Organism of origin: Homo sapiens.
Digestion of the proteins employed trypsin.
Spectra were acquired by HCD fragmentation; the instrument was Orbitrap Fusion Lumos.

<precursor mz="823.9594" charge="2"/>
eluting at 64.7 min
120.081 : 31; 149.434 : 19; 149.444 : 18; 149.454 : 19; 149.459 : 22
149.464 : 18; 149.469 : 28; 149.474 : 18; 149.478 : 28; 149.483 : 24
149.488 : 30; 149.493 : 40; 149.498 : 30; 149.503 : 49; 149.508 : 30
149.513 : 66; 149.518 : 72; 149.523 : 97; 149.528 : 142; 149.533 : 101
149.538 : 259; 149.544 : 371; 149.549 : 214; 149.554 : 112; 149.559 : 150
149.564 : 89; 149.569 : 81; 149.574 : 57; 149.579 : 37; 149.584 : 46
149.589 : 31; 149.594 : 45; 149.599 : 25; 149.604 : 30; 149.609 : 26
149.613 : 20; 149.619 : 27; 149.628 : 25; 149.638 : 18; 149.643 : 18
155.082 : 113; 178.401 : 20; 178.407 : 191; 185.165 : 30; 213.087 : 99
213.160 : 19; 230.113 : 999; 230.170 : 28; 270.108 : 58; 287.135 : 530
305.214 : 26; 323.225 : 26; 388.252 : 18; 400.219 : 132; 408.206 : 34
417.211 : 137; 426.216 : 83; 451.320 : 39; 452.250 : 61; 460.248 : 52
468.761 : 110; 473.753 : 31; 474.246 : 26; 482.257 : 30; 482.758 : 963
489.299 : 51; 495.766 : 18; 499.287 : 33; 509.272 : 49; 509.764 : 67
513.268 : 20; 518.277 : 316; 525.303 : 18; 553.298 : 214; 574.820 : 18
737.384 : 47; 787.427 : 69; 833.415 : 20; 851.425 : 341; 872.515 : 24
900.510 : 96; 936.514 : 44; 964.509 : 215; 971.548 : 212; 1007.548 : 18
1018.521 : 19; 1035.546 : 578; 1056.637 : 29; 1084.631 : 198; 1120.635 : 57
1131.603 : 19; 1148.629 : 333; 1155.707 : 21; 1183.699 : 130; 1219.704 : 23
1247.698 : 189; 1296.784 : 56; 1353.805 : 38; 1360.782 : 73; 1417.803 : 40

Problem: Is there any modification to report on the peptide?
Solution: Yes. Modification list: a TMTpro tag on the N-terminus and oxidation on M1.

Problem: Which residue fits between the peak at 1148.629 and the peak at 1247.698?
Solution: The gap equals 99.069 and corresponds to valine (V), which has a residue mass of 99.068.

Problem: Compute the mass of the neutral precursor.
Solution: M = (m/z − 1.00728) × 2 = 1645.904 Da.

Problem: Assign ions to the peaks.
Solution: 155.082 GP internal; 185.165 IV-CO internal; 213.087 y2-NH3; 213.160 IV internal; 230.113 y2; 270.108 y3-NH3; 287.135 y3; 305.214 cleaved tag; 400.219 y4; 452.250 b1; 482.257 y5-NH3; 489.299 b2-CH4SO; 499.287 y5; 525.303 a2; 553.298 b2; 737.384 b4; 787.427 b5-CH4SO; 833.415 b5-H2O; 851.425 b5; 900.510 b6-CH4SO; 936.514 a6; 964.509 b6; 971.548 b7-CH4SO; 1007.548 a7; 1018.521 b7-NH3; 1035.546 b7; 1084.631 b8-CH4SO; 1120.635 a8; 1131.603 b8-NH3; 1148.629 b8; 1183.699 b9-CH4SO; 1219.704 a9; 1247.698 b9; 1296.784 b10-CH4SO; 1353.805 b11-CH4SO; 1360.782 b10; 1417.803 b11

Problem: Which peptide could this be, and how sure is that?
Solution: (tmtpro)-M(ox)TPSNIAIVLGPN
Match confidence: 99%

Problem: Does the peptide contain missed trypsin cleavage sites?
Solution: No missed cleavages.

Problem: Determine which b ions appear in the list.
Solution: b1, b2, b4, b5, b6, b7, b8, b9, b10 and b11.

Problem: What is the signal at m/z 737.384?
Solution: The ion b4 gives the peak at m/z 737.384; it corresponds to the first 4 residues (MTPS), charge 1+.

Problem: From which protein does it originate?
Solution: Bargin (BARGIN, Q6ZT62), residues 426 to 438; number of other genes with the same peptide: 2.